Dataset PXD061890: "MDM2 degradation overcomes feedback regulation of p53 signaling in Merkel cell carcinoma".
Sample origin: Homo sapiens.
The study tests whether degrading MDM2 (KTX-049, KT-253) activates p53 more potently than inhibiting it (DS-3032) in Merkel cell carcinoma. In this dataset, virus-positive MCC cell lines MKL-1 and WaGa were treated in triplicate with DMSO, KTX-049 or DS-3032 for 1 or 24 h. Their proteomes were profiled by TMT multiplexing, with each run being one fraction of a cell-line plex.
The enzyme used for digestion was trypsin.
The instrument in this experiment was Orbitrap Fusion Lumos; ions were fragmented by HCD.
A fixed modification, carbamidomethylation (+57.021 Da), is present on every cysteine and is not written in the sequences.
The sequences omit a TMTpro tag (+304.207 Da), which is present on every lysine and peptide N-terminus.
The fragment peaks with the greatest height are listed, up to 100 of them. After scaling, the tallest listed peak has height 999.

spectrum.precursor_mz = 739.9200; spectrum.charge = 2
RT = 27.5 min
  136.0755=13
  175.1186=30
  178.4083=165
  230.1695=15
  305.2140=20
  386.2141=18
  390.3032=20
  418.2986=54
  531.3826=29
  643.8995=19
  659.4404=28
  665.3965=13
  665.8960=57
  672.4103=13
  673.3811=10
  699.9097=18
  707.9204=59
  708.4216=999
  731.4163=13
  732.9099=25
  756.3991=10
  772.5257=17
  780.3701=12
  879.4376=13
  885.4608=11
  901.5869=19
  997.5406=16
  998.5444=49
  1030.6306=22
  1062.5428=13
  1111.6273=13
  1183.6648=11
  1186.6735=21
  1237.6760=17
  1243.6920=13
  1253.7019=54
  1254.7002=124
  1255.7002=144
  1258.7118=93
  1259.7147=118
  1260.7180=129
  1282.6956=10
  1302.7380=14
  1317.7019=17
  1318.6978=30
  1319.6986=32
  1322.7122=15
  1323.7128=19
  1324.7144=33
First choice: LLQLQEQM[+15.9949]R
Match confidence: fairly confident, 90%
Calculated mass: 1477.8247 Da; Mass error: +0.5 ppm; Order not fixed by the main ion series: Q5-M8
Annotated peaks:
y1 175.1186
b1 418.2986
b2 531.3826
b3 659.4404
b4 772.5257
y3-64 386.2141
y6-64 756.3991
y8-64 997.5406
a1 390.3032
precursor-64^2 707.9204
intact tag 305.2140